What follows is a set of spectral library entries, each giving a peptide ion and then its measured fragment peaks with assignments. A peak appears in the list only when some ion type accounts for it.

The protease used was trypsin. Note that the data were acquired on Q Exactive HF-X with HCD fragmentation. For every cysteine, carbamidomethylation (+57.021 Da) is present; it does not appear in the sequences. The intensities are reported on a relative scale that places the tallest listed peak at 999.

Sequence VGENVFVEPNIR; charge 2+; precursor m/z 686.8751
(102.057,50)(E immonium)  (120.083,211)(F immonium)  (129.104,117)(a2)  (157.099,62)(b2)  (175.121,61)(y1)  (286.144,71)(b3)
(301.118,110)(int(GEN))  (372.191,89)(a4)  (383.161,77)(b4-NH3)  (400.188,234)(b4)  (454.235,159)(int(EPNI))  (628.350,299)(y5)
(678.365,51)(prec-NH3 2+)  (727.419,421)(y6)  (874.490,999)(y7)  (973.552,167)(y8)  (1087.603,92)(y9)
Certainty: confident, 99%